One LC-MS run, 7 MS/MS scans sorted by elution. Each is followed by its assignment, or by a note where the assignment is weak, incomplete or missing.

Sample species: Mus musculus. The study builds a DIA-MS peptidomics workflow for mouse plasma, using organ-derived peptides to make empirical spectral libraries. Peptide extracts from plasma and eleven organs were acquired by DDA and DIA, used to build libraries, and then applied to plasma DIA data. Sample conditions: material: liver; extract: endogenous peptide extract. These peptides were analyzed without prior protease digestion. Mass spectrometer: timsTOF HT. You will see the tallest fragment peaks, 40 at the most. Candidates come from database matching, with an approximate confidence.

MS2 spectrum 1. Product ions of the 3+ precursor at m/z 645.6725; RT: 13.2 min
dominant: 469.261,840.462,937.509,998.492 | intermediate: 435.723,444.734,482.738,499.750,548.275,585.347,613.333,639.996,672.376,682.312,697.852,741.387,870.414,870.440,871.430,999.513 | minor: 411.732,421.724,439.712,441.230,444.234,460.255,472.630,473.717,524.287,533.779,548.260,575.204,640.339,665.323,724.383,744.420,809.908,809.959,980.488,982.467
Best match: STKPQAQEQPPASPEALR
Est. probability: 90%
Molecular formula: C82H135N25O29; Cleavages seen: 8 of 17; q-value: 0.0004; Taxon: Mus musculus; Precursor neutral mass: 1933.996 Da; Order not shown by the fragments: S1-K3, P4-A6, P11-A12, P14-R18
Peak labels: 411.732 [y8-18^2+], 435.723 [b8^2+], 460.255 [y9-18^2+], 469.261 [y9^2+], 499.750 [b9^2+], 524.287 [b5-18], 548.275 [b10^2+], 585.347 [y5], 613.333 [b6], 639.996 [precursor-17^3+], 672.376 [y6], 741.387 [b7], 809.908 [y15^2+], 840.462 [y8], 870.440 [b8], 937.509 [y9], 980.488 [b9-18], 998.492 [b9]

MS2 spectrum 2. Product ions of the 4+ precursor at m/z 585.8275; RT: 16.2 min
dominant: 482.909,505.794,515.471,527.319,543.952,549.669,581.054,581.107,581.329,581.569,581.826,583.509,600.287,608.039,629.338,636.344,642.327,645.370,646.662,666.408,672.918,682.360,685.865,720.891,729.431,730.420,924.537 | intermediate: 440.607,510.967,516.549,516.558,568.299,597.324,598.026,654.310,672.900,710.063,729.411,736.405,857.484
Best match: EKRPKNFGIGQDIQPKRDLT
Est. probability: 60%
Lower-ranked matches: something else (40%)
Precursor neutral mass: 2339.281 Da
Peak labels: 581.329 [precursor-18^4+], 581.569 [precursor-17^4+], 685.865 [b12^2+], 720.891 [y13^2+], 729.431 [y6], 736.405 [b6-17], 857.484 [y7]

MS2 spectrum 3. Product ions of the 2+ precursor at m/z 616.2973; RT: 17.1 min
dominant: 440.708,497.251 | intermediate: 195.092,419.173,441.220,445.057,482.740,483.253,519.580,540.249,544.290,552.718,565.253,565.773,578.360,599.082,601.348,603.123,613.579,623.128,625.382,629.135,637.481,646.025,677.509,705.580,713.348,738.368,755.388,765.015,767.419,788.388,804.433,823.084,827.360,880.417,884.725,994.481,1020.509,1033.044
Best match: THYNLHNLYG
Est. probability: 65%
Lower-ranked matches: something else (35%)
Precursor neutral mass: 1230.580 Da
Peak labels: 440.708 [b7^2+], 497.251 [b8^2+], 565.773 [y9^2+], 880.417 [b7]

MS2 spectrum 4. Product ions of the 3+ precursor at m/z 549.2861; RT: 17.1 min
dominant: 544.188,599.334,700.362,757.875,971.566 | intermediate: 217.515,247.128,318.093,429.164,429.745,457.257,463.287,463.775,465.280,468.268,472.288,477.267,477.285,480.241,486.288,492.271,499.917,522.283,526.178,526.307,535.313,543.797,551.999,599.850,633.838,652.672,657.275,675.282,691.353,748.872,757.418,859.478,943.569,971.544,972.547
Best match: SLRKNSATIPESDDL
Est. probability: 90%
Molecular formula: C68H116N20O27; Cleavages seen: 6 of 14; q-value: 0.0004; Taxon: Mus musculus; Precursor neutral mass: 1644.836 Da; Order not shown by the fragments: S1-A7, P10-E11, S12-D13
Peak labels: 247.128 [y2], 318.093 [SDD internal], 429.164 [PESD internal], 429.745 [b8^2+], 477.285 [b9-18^2+], 486.288 [b9^2+], 526.307 [b10-17^2+], 544.188 [PESDD internal], 599.334 [b11^2+], 633.838 [b12-18^2+], 657.275 [y6-18], 675.282 [y6], 691.353 [b13-18^2+], 700.362 [b13^2+], 748.872 [b14-18^2+], 757.418 [b7], 757.875 [b14^2+], 943.569 [a9], 971.566 [b9]

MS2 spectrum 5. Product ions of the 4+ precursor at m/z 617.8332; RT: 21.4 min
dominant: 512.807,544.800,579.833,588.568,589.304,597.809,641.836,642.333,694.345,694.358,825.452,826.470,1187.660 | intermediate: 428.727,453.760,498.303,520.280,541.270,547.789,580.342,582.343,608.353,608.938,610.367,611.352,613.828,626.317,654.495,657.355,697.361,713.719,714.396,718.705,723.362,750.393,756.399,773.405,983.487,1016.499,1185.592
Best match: TNPRVEKVVYPGLPSHPQHELA
Est. probability: 90%
Molecular formula: C111H174N32O32; Cleavages seen: 6 of 21; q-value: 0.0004; Taxon: Mus musculus; Precursor neutral mass: 2467.304 Da; Order not shown by the fragments: T1-E6, G12-H16, P17-A22
Peak labels: 453.760 [b8-18^2+], 589.304 [PGLPSH internal], 610.367 [PRVEK internal], 641.836 [y12^2+], 694.358 [y6], 697.361 [b6], 723.362 [y13^2+], 825.452 [b7], 1185.592 [y11]

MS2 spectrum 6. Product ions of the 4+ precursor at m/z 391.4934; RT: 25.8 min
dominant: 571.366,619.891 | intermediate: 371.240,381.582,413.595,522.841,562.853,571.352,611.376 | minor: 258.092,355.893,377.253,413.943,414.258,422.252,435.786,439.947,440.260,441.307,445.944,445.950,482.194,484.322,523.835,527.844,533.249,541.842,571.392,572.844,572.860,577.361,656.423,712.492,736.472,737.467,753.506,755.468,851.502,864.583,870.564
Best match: NLPPPYKLRLVPR
Est. probability: 99%
Molecular formula: C74H123N21O16; Cleavages seen: 8 of 12; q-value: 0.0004; Taxon: Mus musculus; Precursor neutral mass: 1561.944 Da; Order not shown by the fragments: N1-L2, L8-R9, V11-R13
Peak labels: 371.240 [y3], 377.253 [y6^2+], 413.595 [y10^3+], 441.307 [y7^2+], 445.944 [y11^3+], 484.322 [y4], 522.841 [y8^2+], 562.853 [y9-17^2+], 571.366 [y9^2+], 611.376 [y10-17^2+], 619.891 [y10^2+], 736.472 [y6-17], 753.506 [y6], 864.583 [y7-17]

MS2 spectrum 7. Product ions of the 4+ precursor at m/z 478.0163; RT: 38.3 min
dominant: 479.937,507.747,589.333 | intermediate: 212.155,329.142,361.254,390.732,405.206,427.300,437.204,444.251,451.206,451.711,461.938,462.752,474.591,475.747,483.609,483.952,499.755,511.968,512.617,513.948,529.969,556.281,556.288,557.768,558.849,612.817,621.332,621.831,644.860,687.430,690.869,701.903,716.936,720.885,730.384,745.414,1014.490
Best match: HM[+15.9949]ESRIMIPLKISPLQ
Est. probability: 70%
Lower-ranked matches: HMESRIM[+15.9949]IPLKISPLQ (20%)
The peaks do not settle the modification site.
Taxon: Mus musculus; Precursor neutral mass: 1908.036 Da
Peak labels (first sequence): 329.142 [b5^2+], 444.251 [y4], 451.206 [b7^2+], 507.747 [b8^2+], 556.281 [b9^2+], 612.817 [b10^2+], 1014.490 [b8]